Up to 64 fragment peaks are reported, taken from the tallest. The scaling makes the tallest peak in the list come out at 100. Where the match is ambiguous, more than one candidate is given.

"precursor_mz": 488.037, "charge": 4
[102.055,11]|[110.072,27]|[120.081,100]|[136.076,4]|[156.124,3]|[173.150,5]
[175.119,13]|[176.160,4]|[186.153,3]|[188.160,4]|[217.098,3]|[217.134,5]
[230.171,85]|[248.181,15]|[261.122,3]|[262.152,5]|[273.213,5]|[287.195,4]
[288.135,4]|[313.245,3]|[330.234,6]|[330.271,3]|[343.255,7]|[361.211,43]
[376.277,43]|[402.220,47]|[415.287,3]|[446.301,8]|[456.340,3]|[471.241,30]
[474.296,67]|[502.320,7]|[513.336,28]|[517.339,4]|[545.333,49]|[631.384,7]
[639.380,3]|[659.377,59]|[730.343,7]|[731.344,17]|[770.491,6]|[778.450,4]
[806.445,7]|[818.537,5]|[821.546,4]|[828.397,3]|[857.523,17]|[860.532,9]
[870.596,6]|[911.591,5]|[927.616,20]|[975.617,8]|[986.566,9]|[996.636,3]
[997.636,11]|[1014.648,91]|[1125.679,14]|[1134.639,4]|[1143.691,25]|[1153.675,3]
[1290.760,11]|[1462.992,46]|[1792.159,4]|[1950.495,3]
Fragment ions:
m/z 376.277: y1 +K[TMT6plex]
m/z 513.336: y2 +H
m/z 870.596: y3 +K[TMT6plex]
m/z 927.616: y4 +G
m/z 1014.648: y5 +S
m/z 1143.691: y6 +E
m/z 1290.760: y7 +F
m/z 361.211: b1 +[TMT6plex]-M
m/z 474.296: b2 +L
m/z 545.333: b3 +A
m/z 659.377: b4 +N
m/z 806.445: b5 +F
m/z 996.636: y5-H2O
m/z 1125.679: y6-H2O
m/z 446.301: a2
m/z 517.339: a3
m/z 631.384: a4
m/z 778.450: a5
m/z 415.287: internal GK[TMT6plex]
m/z 502.320: internal SGK[TMT6plex]
m/z 639.380: internal SGK[TMT6plex]H
m/z 102.055: immonium E
m/z 110.072: immonium H
m/z 120.081: immonium F
m/z 230.171: tag ion
Matches:
* [TMT6plex]-MLANFESGK[TMT6plex]HK[TMT6plex] (prob. 0.99)
Calculated mass: 1948.1173 Da; Intensity explained: 68%; Backbone bonds with an ion: 10 of 10; Taxon: Homo sapiens; Observed mass: 1948.119 Da; Residues whose order the peaks leave open: none

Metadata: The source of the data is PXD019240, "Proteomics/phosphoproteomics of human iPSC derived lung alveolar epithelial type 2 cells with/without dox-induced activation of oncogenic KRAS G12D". The sample comes from Homo sapiens. Recorded for this sample: strain: iPSC line with NKX2-1 GFP and SFTPC tdTomato reporters; material: iPSC-derived alveolar epithelial type 2 cells; genotype: doxycycline-inducible KRAS G12D in AAVS1; extract: whole proteome; tmt mix: doxycycline vs vehicle. The proteins underwent trypsin digestion. The data come from Q Exactive HF-X. The peak lists were processed by MaxQuant, which moves fragments of known charge to their 1+ m/z.